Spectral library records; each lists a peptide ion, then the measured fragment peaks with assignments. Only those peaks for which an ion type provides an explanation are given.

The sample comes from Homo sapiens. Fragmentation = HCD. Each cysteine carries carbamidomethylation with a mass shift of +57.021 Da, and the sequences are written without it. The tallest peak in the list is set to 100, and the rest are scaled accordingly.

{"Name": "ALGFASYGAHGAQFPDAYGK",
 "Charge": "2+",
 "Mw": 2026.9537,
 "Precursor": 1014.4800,
 "mz": [120.081,129.103,130.087,136.076,147.113,157.134,185.129,204.135,242.150,367.199,438.236,650.315,797.386,893.911,922.425,975.471,996.487,1005.482,1053.507,1190.553,1191.564,1231.598,1261.613,1318.610,1378.650,1568.711],
 "intensity": [43,49,24,37,37,16,14,59,40,55,54,100,53,14,13,31,28,14,61,34,34,32,13,43,39,31],
 "annotation": ["imm F","y1-H2O","y1-NH3","imm Y","y1","a2","b2","y2","b3","y3","y4","y6","y7","y17^2","y18^2","b10","y9","parent-H2O^2","y10","y11","y11 isotope","b13","y12","y13","b14","y15"]}
Match confidence: confident

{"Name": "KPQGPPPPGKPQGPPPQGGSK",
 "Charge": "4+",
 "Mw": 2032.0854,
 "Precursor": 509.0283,
 "mz": [129.102,155.080,186.124,226.155,246.135,254.647,283.177,294.660,303.174,343.187,351.700,380.230,384.204,394.207,411.235,476.925,491.261,525.271,565.312,573.301,589.316,605.339,617.828,633.850,657.844,666.357,670.354,714.882,763.409,767.406,824.425,1049.536],
 "intensity": [4,1,1,1,5,16,6,8,32,2,5,1,1,1,25,3,2,4,1,4,1,4,4,6,3,100,6,41,6,2,2,9],
 "annotation": ["y1-H2O","internal-GP","internal-GK","b2","b5-NH3^2","b5^2","internal-PGK","b6-NH3^2","b6^2","b7-NH3^2","b7^2","internal-PPGK","y8^2","b4-NH3","b4","y15^3","b5-NH3","y11^2","internal-PGKPQG","y6","y12^2","b6","y13^2","b13^2","y14-NH3^2","y14^2","y7","y15^2","y16^2","y8","y9","y11"]}
Match confidence: confident

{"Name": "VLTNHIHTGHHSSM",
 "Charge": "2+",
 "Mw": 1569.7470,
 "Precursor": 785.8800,
 "mz": [185.165,213.160,225.098,353.157,433.193,443.172,461.182,466.240,537.314,555.792,565.311,572.256,598.243,615.315,624.322,650.398,655.256,658.832,659.329,667.843,668.342,670.802,678.394,679.805,680.305,702.354,702.844,727.841,756.313,776.876,777.376,815.450,875.360,893.370,916.498,973.521,1006.453,1082.588,1092.561,1093.544,1110.587,1143.499,1257.549,1358.588],
 "intensity": [46,35,33,27,13,28,75,15,46,15,68,14,16,14,42,16,25,27,35,25,35,26,70,25,36,25,17,13,42,77,95,21,25,100,17,16,53,25,14,17,59,23,15,17],
 "annotation": ["a2","b2","internal-HS","internal-TNH","internal-HTGH","y4-H2O","y4","internal-LTNH","a5","b10^2","b5","y10^2","y5","b11-H2O^2","b11^2","a6","y6","b12-H2O^2","b12-NH3^2","b12^2","b12^2 isotope","y12-H2O^2","b6","y12^2","y12^2 isotope","b13-H2O^2","b13-NH3^2","y13-NH3^2","y7","parent-H2O^2","parent-NH3^2","b7","y8-H2O","y8","b8","b9","y9","a10","b10-H2O","b10-NH3","b10","y10","y11","y12"]}
Match confidence: confident

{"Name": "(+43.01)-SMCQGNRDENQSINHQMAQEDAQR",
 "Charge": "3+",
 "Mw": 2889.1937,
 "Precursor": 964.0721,
 "mz": [133.043,175.119,224.114,244.075,252.109,266.124,289.096,374.215,380.167,489.241,607.272,618.284,664.293,682.260,725.772,746.343,817.380,899.355,907.867,948.420,958.398,971.896,992.367,1058.471,1059.453,1076.478,1121.408,1171.016,1213.539,1235.449,1259.003,1327.581,1363.505,1433.524,1450.544,1535.631,1563.620,1649.675,1660.658,1677.668],
 "intensity": [8,29,6,9,15,11,7,65,9,19,32,18,15,8,6,22,55,9,21,100,41,17,13,8,18,65,12,6,25,10,11,36,6,8,14,13,14,7,7,22],
 "annotation": ["imm C(cam)","y1","internal-NH-CO","b2-H2O","internal-NH","internal-HQ","internal-CQ","y3","internal-NHQ","y4","y10^2","y5","y11^2","b11^2","b12^2","y6","y7","b15-NH3^2","b15^2","y8","parent-NH3^3","b16^2","b8","y9-H2O","y9-NH3","y9","b9","y20^2","y10","b10","b21^2","y11","b11","b12-NH3","b12","a13","b13","a14","b14-NH3","b14"]}
Match confidence: confident